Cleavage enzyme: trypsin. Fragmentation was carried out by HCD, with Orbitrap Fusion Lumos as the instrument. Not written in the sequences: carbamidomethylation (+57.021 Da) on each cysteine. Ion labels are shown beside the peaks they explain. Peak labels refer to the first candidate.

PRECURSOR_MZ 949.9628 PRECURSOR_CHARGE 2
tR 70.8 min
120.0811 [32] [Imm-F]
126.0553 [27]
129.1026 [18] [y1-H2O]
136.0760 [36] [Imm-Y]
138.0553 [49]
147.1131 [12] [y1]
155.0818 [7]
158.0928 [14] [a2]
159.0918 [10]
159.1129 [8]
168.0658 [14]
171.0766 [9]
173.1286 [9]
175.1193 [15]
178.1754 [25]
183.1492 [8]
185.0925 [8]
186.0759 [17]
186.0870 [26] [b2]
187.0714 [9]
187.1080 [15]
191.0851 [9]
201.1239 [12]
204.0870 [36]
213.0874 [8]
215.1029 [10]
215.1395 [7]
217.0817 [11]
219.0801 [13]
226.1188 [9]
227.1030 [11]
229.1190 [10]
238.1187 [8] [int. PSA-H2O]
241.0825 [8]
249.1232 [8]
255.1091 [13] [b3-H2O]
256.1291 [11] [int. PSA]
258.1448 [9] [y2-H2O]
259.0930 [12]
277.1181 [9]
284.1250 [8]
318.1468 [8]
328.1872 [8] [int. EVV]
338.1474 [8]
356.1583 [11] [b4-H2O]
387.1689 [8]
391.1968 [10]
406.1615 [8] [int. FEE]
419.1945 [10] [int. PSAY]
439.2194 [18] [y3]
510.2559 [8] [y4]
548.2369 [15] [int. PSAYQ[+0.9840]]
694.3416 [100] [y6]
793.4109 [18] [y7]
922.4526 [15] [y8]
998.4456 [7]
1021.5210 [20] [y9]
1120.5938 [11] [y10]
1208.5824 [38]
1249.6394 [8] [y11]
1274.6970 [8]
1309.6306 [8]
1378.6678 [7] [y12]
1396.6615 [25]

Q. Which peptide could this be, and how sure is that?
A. {"NASTFEEVVQ[+0.9840]VPSAYQ[+0.9840]K": "99%"}

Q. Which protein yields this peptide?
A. Src substrate cortactin (Cttn, Q60598, Mus musculus), residues 320 to 336.

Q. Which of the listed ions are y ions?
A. y1, y3, y4, y6, y7, y8, y9, y10, y11 and y12.

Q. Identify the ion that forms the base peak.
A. The peak at m/z 694.3416 is y6: the last 6 residues (PSAYQK), charge 1+.